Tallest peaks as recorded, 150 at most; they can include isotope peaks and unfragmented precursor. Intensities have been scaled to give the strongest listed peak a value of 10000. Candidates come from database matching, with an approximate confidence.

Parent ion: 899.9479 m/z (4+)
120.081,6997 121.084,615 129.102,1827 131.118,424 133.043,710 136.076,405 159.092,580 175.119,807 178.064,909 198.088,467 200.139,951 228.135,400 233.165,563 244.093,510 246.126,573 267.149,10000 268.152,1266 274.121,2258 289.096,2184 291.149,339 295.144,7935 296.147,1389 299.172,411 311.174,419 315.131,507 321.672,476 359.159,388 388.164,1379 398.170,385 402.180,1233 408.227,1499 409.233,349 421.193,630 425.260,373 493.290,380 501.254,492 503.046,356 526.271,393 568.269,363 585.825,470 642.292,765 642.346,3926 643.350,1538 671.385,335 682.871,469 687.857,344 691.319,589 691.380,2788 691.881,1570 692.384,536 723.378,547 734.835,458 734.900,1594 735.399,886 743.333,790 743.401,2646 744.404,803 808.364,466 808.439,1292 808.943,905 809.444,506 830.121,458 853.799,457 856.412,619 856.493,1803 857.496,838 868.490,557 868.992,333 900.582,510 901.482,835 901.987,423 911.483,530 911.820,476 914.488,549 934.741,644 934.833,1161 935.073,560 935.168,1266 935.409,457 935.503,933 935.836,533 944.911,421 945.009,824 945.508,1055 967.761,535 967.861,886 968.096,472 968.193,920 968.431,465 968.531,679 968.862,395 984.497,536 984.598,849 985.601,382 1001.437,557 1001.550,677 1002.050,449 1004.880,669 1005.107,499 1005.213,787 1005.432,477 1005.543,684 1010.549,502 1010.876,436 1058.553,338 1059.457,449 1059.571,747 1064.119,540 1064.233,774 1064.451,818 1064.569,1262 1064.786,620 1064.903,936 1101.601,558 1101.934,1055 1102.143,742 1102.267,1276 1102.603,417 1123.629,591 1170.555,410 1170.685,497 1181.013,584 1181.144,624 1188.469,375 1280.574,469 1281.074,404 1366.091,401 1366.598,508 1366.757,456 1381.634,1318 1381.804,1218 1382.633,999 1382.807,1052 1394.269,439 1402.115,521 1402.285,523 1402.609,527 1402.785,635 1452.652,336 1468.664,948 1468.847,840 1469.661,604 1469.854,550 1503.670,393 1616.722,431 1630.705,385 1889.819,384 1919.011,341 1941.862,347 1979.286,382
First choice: FFLC[Carbamidomethyl]QVAGDAKDKDISWFSPNGEKLTPNQQR
Confidence: tentative
Annotated peaks: a2 = 267.149, b2 = 295.144, imm. F = 120.081, y5 = 642.346, y5 isotope = 643.350, b3 = 408.227, b2 isotope = 296.147, internal C[Carbamidomethyl]QV = 388.164, a2 isotope = 268.152, internal LC[Carbamidomethyl]Q = 402.180, y1 = 175.119, imm. C(cam) = 133.043, internal FLC[Carbamidomethyl] = 421.193, imm. F isotope = 121.084, imm. W = 159.092, internal AGD = 244.093, internal AGDA = 315.131, internal LC[Carbamidomethyl]QV = 501.254, y5++ = 321.672, y10++ = 585.825, internal QVA = 299.172, internal VAG = 228.135, internal DKD = 359.159, internal PNGE = 398.170, b4 = 568.269, b3 isotope = 409.233

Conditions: Species of origin: Homo sapiens. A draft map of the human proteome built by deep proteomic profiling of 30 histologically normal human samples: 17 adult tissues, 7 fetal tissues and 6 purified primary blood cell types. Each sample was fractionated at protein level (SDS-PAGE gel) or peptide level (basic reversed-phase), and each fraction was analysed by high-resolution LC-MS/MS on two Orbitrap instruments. Recorded for this sample: clinical group: histologically normal; time: adult; material: frontal cortex; extract: basic reversed-phase peptide fractionation; method: basic reversed-phase fractionation, LTQ Orbitrap Elite; fraction: 24. Protease for the digest: trypsin. MS2 fragmentation method: HCD.